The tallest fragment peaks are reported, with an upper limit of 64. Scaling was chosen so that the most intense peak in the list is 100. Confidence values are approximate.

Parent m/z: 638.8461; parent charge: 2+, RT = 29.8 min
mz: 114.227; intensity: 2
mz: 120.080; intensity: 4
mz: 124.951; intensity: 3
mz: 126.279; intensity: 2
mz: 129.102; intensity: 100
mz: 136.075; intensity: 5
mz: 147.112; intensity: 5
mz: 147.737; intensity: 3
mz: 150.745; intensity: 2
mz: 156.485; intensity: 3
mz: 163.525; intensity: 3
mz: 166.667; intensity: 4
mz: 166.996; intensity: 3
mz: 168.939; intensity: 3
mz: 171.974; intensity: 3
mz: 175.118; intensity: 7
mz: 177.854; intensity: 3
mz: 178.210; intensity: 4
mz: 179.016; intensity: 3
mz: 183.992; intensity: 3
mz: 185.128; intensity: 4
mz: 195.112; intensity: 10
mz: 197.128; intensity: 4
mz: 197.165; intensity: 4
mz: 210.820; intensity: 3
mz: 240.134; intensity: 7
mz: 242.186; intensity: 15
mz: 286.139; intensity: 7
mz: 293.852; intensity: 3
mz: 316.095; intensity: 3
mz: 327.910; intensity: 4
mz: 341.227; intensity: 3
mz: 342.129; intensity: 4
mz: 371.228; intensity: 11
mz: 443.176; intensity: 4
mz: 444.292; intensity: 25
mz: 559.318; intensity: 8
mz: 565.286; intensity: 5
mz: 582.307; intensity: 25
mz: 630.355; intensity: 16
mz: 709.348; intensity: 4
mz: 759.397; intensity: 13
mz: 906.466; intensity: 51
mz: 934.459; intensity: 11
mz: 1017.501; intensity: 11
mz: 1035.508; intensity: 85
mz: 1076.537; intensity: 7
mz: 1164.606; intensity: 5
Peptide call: IKEFEADGVIR (99%)
Modified residues: none
Molecular formula: C57H93N15O18
Error: -3.6 ppm
Backbone bonds with an ion: 8 of 10
Source protein: DUF4421 domain-containing protein (Fjoh_2169, A5FHX0)
Location: 118-128
Organism: Flavobacterium johnsoniae
Measured neutral mass: 1275.678 Da
Order taken from the database: G8-I10
Peak labels: 175.118: y1 | 444.292: y4 | 559.318: y5 | 630.355: y6 | 759.397: y7 | 906.466: y8 | 1035.508: y9 | 582.307: y10^2+ | 242.186: b2 | 371.228: b3 | 1017.501: y9-H2O | 120.080: imm. F

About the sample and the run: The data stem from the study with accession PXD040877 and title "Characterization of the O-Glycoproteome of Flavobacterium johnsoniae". Sample source (organism): Flavobacterium johnsoniae UW101. Recorded for this sample: strain: UW101; extract: SDS-PAGE gel bands, trypsin digest. Protein cleavage by trypsin. Instrument for these spectra: Orbitrap Fusion Lumos.